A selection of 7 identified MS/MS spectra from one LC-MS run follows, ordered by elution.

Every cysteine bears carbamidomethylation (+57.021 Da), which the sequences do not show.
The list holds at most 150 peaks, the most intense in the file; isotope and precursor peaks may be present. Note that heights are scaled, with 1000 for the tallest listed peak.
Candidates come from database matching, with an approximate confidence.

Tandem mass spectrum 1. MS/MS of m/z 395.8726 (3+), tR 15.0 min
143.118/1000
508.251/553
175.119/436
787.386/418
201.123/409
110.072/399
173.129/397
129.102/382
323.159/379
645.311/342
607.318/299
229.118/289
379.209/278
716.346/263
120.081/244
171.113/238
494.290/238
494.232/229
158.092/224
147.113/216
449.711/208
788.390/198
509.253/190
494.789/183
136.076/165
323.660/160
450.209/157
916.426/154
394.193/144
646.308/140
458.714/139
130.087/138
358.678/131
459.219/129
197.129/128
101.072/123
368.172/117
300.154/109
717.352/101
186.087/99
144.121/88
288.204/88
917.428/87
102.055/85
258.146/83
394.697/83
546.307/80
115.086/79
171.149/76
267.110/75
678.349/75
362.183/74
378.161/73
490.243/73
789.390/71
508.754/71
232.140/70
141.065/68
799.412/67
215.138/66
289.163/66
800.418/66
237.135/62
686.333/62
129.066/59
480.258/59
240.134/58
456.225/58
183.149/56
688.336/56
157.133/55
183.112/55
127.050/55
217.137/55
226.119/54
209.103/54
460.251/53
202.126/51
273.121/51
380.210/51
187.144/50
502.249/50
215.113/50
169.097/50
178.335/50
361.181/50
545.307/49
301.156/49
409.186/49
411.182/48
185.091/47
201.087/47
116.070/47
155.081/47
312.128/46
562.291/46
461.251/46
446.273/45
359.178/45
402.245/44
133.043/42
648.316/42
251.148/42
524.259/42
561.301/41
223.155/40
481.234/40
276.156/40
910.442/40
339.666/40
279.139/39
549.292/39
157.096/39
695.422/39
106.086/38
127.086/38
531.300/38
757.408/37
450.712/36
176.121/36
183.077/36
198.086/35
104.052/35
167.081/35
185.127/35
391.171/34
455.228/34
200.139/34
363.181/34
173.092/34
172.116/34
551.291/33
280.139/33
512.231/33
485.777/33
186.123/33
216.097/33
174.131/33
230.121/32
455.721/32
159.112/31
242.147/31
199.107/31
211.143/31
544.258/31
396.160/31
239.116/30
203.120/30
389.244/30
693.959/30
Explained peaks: y1 at 175.12, y2 at 232.14, y3 at 379.21, y4 at 508.25, y5 at 645.31, y5++ at 323.16, y6 at 716.35, y6++ at 358.68, y7 at 787.39, y7++ at 394.19, y8 at 916.43, y8++ at 458.71, b2 at 171.11, b7 at 678.35, y1-NH3 at 158.09, y2-NH3 at 215.11, y3-NH3 at 362.18, y4-H2O at 490.24, y8-H2O++ at 449.71, a2 at 143.12, internal EA-CO at 173.09, internal EA-H2O at 183.08, internal EA at 201.09, internal VE-CO at 201.12, internal AH at 209.10, internal VE at 229.12, internal HE at 267.11, internal AAH at 280.14, internal VEA at 300.15, internal EAAH at 409.19, E immonium at 102.06, H immonium at 110.07, F immonium at 120.08, a2 isotope at 144.12, b2 isotope at 172.12, y1 isotope at 176.12, internal VE-CO isotope at 202.13, internal VE isotope at 230.12, internal VEA isotope at 301.16, y5++ isotope at 323.66, y6++ isotope at 359.18, y3 isotope at 380.21, y7++ isotope at 394.70, y8-H2O++ isotope at 450.21, y8-H2O++ 2nd isotope at 450.71, y8++ isotope at 459.22, y4 isotope at 509.25, y6 isotope at 717.35, y7 isotope at 788.39, y7 2nd isotope at 789.39, y8 isotope at 917.43
Assignment: AVVEAAHEFGR
ID confidence: secure
Molecular formula: C52H80N16O16
Backbone bonds with an ion: 9 of 10
Measured neutral mass: 1184.596 Da

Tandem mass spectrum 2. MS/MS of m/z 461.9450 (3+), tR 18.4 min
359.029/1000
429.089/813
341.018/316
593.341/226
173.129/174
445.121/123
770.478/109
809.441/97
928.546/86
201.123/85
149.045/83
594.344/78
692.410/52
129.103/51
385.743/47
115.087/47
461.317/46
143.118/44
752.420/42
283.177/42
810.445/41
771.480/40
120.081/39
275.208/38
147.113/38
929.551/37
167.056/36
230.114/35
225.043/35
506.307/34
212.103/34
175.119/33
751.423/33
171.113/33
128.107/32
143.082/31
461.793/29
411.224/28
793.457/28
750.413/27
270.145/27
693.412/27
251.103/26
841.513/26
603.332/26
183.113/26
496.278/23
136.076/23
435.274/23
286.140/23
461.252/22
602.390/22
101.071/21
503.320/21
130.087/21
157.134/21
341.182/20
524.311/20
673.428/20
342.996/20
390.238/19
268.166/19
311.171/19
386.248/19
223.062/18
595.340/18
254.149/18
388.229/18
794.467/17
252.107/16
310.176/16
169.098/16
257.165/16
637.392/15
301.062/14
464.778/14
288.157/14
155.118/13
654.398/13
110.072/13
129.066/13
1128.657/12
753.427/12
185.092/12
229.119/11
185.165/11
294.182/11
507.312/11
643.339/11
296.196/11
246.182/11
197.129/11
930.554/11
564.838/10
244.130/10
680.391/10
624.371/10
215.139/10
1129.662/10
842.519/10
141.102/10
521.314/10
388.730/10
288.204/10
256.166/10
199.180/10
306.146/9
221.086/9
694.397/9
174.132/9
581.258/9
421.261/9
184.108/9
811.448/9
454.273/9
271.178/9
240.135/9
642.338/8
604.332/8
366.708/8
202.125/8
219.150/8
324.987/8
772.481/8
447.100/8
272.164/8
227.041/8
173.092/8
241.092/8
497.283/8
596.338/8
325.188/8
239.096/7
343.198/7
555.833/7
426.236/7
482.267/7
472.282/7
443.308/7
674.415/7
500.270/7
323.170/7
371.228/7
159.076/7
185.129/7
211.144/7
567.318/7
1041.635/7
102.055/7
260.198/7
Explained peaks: y1 at 147.11, y2 at 275.21, y3 at 390.24, y4 at 503.32, y5 at 602.39, y6 at 673.43, y7 at 770.48, y7++ at 385.74, y8 at 841.51, y8++ at 421.26, y9 at 928.55, y9++ at 464.78, y10 at 1041.64, y10++ at 521.31, y11 at 1128.66, y11++ at 564.84, b2 at 143.08, b3 at 256.17, b4 at 343.20, y1-H2O at 129.10, y1-NH3 at 130.09, y11-H2O++ at 555.83, b4-H2O at 325.19, a2 at 115.09, y7++ isotope at 386.25, y7 isotope at 771.48, y7 2nd isotope at 772.48, y8 isotope at 842.52, y9 isotope at 929.55, y9 2nd isotope at 930.55, y11 isotope at 1129.66
Assignment: AAISLSAPAVIDKK
ID confidence: probable
Molecular formula: C62H110N16O19
Backbone bonds with an ion: 12 of 13
Measured neutral mass: 1382.813 Da

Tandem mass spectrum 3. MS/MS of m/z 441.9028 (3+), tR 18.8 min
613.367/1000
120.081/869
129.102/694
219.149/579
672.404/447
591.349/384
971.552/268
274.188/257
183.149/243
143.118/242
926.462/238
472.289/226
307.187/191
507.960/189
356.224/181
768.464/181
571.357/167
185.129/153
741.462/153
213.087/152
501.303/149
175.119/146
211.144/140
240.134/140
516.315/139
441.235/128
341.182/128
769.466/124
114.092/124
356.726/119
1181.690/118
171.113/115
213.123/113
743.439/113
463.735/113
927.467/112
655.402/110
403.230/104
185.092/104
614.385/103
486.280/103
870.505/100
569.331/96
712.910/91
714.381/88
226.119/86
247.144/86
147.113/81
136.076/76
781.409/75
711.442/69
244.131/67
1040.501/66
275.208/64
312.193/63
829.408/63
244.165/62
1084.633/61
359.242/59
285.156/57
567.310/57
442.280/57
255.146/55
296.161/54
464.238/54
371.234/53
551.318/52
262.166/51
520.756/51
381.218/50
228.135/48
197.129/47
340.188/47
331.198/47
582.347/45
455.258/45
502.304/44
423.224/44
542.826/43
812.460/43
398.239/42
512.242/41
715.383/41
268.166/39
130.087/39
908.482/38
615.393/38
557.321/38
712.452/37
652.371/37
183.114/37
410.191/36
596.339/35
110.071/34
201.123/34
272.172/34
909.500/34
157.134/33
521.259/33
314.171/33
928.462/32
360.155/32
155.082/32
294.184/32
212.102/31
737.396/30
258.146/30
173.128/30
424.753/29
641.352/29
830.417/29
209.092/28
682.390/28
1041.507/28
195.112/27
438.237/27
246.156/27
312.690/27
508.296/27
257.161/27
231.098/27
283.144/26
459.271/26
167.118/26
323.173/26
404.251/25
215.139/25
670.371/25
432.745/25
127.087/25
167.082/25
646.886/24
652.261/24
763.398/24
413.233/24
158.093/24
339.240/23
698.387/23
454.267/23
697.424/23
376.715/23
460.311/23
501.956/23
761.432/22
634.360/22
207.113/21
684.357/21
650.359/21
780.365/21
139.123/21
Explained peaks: y1 at 147.11, y2 at 275.21, y3 at 404.25, y4 at 567.31, y5 at 714.38, y6 at 829.41, y7 at 926.46, y7++ at 463.74, y8 at 1040.50, y8++ at 520.76, b2 at 171.11, b4 at 398.24, y1-H2O at 129.10, y1-NH3 at 130.09, y8-NH3++ at 512.24, a2 at 143.12, F immonium at 120.08, Y immonium at 136.08, y7++ isotope at 464.24, y8++ isotope at 521.26, y5 isotope at 715.38, y6 isotope at 830.42, y7 isotope at 927.47, y7 2nd isotope at 928.46, y8 isotope at 1041.51
Assignment: LGINPDFYEKK
ID confidence: secure
Molecular formula: C62H94N14O18
Backbone bonds with an ion: 9 of 10
Measured neutral mass: 1322.687 Da

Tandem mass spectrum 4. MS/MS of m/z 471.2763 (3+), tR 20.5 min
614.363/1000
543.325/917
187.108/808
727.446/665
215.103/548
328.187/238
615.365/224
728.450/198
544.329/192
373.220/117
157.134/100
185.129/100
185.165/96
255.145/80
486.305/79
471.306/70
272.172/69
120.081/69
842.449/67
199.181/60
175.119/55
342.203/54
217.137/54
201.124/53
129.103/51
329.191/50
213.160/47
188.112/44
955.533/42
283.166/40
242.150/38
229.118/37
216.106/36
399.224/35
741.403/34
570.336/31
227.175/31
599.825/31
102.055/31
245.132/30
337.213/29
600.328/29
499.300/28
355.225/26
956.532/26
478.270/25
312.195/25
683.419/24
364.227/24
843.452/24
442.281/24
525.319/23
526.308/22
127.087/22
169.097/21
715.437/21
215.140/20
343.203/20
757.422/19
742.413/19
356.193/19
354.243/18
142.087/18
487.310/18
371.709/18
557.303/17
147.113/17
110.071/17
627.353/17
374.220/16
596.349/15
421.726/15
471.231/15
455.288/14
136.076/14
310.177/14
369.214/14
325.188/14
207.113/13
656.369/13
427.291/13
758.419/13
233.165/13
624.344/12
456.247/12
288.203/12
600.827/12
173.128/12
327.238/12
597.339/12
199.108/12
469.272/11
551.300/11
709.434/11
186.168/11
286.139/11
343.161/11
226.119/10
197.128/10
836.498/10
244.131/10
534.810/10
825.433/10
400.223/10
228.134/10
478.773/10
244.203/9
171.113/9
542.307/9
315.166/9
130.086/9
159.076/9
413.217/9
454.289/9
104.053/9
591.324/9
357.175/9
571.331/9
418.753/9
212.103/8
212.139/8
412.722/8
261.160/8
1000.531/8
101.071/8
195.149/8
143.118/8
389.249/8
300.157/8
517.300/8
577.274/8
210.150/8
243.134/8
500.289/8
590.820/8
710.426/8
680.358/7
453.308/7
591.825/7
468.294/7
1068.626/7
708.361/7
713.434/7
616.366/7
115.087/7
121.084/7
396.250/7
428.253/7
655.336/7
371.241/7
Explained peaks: y1 at 175.12, y2 at 288.20, y3 at 389.25, y4 at 526.31, y5 at 627.35, y6 at 741.40, y7 at 842.45, y7++ at 421.73, y8 at 955.53, y8++ at 478.27, y9 at 1068.63, y9++ at 534.81, b2 at 213.16, y3-H2O at 371.24, y4-NH3++ at 255.15, y7-H2O++ at 412.72, y7-NH3++ at 413.22, y10-H2O++ at 591.32, b2-H2O at 195.15, a2 at 185.17, M immonium at 104.05, H immonium at 110.07, a2 isotope at 186.17, y8++ isotope at 478.77, y10-H2O++ isotope at 591.83, y6 isotope at 742.41, y7 isotope at 843.45, y8 isotope at 956.53
Assignment: LVMLLTNTHTIR
ID confidence: probable
Molecular formula: C62H110N18O17S
Backbone bonds with an ion: 10 of 11
Measured neutral mass: 1410.807 Da

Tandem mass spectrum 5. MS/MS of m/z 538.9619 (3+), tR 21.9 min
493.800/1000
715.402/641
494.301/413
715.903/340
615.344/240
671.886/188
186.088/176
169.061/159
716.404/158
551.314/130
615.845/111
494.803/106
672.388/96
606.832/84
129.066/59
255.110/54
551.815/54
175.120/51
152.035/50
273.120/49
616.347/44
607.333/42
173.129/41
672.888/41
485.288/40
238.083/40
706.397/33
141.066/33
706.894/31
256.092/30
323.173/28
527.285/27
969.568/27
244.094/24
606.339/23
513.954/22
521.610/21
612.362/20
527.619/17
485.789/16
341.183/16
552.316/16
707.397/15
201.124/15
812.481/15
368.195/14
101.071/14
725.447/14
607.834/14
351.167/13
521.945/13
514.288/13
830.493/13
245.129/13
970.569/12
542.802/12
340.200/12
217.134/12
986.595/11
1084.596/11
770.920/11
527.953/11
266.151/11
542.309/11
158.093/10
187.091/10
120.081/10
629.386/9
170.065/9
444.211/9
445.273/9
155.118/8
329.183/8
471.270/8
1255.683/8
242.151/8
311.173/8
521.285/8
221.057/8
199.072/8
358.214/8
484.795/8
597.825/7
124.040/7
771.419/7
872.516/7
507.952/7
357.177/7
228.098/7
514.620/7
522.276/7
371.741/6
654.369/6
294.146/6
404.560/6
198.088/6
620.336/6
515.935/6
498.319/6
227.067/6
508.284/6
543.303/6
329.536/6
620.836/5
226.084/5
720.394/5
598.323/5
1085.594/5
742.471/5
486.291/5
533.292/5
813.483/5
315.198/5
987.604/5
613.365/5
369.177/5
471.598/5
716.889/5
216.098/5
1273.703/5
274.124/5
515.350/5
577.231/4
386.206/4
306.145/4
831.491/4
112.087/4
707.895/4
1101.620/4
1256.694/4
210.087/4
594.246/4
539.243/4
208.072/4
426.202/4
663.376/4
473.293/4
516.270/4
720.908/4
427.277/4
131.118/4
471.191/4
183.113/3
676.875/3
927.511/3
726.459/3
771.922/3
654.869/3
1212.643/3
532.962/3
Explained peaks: y1 at 175.12, y5 at 629.39, y5++ at 315.20, y6 at 742.47, y6++ at 371.74, y7++ at 445.27, y8 at 986.60, y8++ at 493.80, y9 at 1101.62, y9++ at 551.31, y10++ at 615.34, y11++ at 671.89, y12++ at 715.40, b2 at 186.09, b3 at 273.12, b4 at 386.21, y3-NH3 at 427.28, y4-NH3 at 498.32, y5-NH3 at 612.36, y6-NH3 at 725.45, y7-NH3 at 872.52, y8-NH3 at 969.57, y8-NH3++ at 485.29, y9-NH3 at 1084.60, y9-H2O++ at 542.31, y9-NH3++ at 542.80, y10-NH3 at 1212.64, y10-H2O++ at 606.34, y10-NH3++ at 606.83, y11-NH3++ at 663.38, y12-H2O++ at 706.40, y13-NH3++ at 770.92, b2-NH3 at 169.06, b3-H2O at 255.11, b3-NH3 at 256.09, b4-H2O at 368.20, b4-NH3 at 369.18, a2 at 158.09, precursor-H2O+++ at 532.96, precursor-NH3+++ at 533.29, internal SL-CO at 173.13, internal SL-H2O at 183.11, internal QS-H2O at 198.09, internal SL at 201.12, internal QS at 216.10, internal PF-CO at 217.13, internal LQ at 242.15, internal QD at 244.09, internal PF at 245.13, internal QSL-H2O at 311.17, internal QSL at 329.18, internal LQD at 357.18, internal PFL at 358.21, internal SLQD at 444.21, Q immonium at 101.07, R-NH3 immonium at 112.09, F immonium at 120.08, b2-NH3 isotope at 170.07, b2 isotope at 187.09, b3 isotope at 274.12, y8-NH3++ isotope at 485.79, y8-NH3++ 2nd isotope at 486.29, y8++ isotope at 494.30, y8++ 2nd isotope at 494.80, y9-NH3++ isotope at 543.30, y9++ isotope at 551.82, y9++ 2nd isotope at 552.32, y10-NH3++ isotope at 607.33, y10-NH3++ 2nd isotope at 607.83, y5-NH3 isotope at 613.37, y10++ isotope at 615.85, y10++ 2nd isotope at 616.35, y11++ isotope at 672.39, y11++ 2nd isotope at 672.89, y12-H2O++ isotope at 706.89, y12-H2O++ 2nd isotope at 707.40, y12-H2O++ 3rd isotope at 707.90, y12++ isotope at 715.90, y12++ 2nd isotope at 716.40, y13-NH3++ isotope at 771.42, y13-NH3++ 2nd isotope at 771.92, y8-NH3 isotope at 970.57, y8 isotope at 987.60, y9-NH3 isotope at 1085.59
Assignment: GQSLQDPFLNALRR
ID confidence: probable
Molecular formula: C70H115N23O21
Backbone bonds with an ion: 9 of 13
Measured neutral mass: 1613.864 Da

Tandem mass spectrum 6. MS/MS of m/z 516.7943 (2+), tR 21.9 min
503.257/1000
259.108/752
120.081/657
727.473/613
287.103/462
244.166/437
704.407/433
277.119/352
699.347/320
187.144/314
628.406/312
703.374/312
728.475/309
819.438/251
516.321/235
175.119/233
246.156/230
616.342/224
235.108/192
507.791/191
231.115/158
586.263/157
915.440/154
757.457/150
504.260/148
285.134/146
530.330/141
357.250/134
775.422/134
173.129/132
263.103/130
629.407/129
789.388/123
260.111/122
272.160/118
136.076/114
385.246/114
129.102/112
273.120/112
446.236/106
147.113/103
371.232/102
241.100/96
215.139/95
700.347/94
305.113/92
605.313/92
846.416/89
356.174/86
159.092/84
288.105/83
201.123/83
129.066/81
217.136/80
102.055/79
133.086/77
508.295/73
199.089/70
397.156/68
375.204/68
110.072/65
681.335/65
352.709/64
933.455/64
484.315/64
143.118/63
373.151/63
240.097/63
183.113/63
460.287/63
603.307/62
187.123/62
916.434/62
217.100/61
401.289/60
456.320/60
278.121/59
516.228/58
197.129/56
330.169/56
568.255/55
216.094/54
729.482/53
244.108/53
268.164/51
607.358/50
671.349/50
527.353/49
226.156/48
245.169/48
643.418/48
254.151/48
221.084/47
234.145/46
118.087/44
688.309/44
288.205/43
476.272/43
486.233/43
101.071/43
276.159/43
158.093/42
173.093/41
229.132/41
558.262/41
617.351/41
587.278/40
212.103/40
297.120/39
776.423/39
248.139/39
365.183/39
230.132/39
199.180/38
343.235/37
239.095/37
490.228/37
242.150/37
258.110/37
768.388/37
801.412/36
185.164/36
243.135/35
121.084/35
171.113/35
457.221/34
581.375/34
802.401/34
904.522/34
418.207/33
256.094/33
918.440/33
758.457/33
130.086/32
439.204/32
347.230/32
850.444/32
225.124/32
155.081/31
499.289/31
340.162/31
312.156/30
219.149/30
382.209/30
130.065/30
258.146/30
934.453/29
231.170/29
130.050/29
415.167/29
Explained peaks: y1 at 175.12, y2 at 288.21, y3 at 401.29, y4 at 530.33, y5 at 643.42, y6 at 757.46, y7 at 904.52, b4 at 503.26, y1-NH3 at 158.09, b2-NH3 at 259.11, b3-NH3 at 373.15, b4-NH3 at 486.23, a1 at 101.07, a2 at 248.14, precursor-H2O++ at 507.79, internal FNI at 375.20, E immonium at 102.06, F immonium at 120.08, F immonium isotope at 121.08, b2-NH3 isotope at 260.11, b4 isotope at 504.26, precursor-H2O++ isotope at 508.30, y6 isotope at 758.46
Assignment: QFNIELIR
ID confidence: secure
Molecular formula: C47H77N13O13
Backbone bonds with an ion: 7 of 7
Measured neutral mass: 1031.574 Da
Probably co-isolated: FHATELFSLGAEAR [z=3] - y2 at 246.16, b2 at 285.13, b3 at 356.17, y4 at 446.24, b4 at 457.22, b5 at 586.26, y6 at 616.34, b6 at 699.35, y7 at 703.37, b7 at 846.42, y8 at 850.44

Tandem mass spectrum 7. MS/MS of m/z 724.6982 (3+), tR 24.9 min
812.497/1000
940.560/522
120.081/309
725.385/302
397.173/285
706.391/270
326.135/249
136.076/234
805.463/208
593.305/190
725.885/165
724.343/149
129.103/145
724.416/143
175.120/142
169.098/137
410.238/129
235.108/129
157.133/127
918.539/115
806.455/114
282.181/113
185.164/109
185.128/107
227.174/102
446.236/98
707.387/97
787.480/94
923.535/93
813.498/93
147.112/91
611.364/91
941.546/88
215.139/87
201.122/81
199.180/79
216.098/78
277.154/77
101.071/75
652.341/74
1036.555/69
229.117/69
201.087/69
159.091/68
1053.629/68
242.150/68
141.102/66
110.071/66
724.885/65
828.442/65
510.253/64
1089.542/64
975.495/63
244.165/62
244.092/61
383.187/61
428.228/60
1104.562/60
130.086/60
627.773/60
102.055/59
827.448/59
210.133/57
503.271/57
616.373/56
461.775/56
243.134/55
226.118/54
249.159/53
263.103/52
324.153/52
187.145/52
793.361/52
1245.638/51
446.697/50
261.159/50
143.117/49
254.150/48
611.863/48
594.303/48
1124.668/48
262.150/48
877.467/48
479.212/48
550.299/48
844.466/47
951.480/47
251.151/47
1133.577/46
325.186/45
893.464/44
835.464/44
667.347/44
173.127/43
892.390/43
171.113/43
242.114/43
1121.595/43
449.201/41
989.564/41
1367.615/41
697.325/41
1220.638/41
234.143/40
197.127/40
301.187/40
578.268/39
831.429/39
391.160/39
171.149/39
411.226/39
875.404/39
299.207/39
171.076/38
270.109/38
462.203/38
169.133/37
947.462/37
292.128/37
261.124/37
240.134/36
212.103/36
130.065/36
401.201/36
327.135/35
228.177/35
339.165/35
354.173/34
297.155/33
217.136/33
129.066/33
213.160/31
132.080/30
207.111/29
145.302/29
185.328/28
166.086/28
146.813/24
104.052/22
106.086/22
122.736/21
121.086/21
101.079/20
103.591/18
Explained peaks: y1 at 175.12, y4 at 446.24, y5 at 593.31, y5++ at 297.16, y6 at 706.39, y7 at 805.46, y8 at 918.54, y9 at 989.56, b2 at 292.13, b7 at 793.36, b12 at 1367.62, y4-H2O at 428.23, a1 at 101.07, E immonium at 102.06, M immonium at 104.05, F immonium at 120.08, Y immonium at 136.08, F immonium isotope at 121.09, y5 isotope at 594.30
Assignment: QYAPM(+15.99)SVFDQALVIFAAER
ID confidence: probable
Molecular formula: C99H150N24O29S
Backbone bonds with an ion: 9 of 18
Measured neutral mass: 2171.073 Da

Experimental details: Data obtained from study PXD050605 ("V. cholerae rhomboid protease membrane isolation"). Material from Vibrio cholerae O1 biovar El Tor str. N16961 was analysed. The sample: strain: N16961; material: membrane fraction; fraction: gel band 10. The protease here was trypsin. Spectra from Orbitrap Fusion Lumos.